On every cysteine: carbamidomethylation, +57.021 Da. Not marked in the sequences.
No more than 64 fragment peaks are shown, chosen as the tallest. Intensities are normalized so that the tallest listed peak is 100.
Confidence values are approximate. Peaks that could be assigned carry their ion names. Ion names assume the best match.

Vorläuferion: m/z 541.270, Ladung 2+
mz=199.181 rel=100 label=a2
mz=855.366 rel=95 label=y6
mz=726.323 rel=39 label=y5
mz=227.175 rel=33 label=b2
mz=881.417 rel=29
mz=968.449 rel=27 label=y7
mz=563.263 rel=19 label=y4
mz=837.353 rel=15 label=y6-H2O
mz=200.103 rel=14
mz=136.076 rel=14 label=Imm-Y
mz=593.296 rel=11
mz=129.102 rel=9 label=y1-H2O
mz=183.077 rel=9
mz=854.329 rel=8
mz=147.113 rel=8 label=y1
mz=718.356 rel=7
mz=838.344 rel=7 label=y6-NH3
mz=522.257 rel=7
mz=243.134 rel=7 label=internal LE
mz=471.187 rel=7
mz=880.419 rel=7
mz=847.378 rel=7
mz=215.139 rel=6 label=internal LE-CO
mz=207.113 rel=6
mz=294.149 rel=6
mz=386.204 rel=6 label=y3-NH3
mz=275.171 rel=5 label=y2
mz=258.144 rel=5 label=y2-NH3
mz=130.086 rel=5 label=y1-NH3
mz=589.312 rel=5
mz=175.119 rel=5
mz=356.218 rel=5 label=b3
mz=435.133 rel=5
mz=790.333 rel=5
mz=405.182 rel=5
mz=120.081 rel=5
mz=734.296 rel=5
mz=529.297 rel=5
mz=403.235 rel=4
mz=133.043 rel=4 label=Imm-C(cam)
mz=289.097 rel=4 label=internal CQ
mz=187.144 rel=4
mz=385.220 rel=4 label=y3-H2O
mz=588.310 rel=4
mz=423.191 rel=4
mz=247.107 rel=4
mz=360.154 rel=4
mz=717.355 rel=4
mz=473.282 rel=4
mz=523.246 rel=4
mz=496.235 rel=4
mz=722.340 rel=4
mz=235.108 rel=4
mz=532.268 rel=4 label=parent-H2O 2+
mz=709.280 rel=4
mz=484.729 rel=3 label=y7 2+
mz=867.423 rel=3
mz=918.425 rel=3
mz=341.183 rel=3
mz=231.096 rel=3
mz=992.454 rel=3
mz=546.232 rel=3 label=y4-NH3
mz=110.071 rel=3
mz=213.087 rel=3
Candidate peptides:
1) LLEYCQQK (prob. 99%)
Chemical formula: C47H76N12O15S
Calculated monoisotopic mass: 1080.5274 Da
Bond coverage: 6 of 7
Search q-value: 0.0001
Residues the ladder does not order: C5-Q6
Likely co-fragmented peptide: AQYEDIANR (2+, m/z 540.26): y1 175.119, b2 200.103, y4 473.282, y5 588.310, y6 717.355, y7 880.419

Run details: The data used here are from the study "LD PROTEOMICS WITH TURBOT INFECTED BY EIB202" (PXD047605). Sample from Scophthalmus maximus. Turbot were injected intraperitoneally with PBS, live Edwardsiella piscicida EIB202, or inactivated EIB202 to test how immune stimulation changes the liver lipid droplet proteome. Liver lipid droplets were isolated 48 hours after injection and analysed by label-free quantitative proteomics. The sample: material: liver lipid droplets; time: 48 hours post-injection; treatment: PBS injection (control). enzyme=trypsin. Mass spectrometer: Q Exactive HF. Fragmentation method: HCD.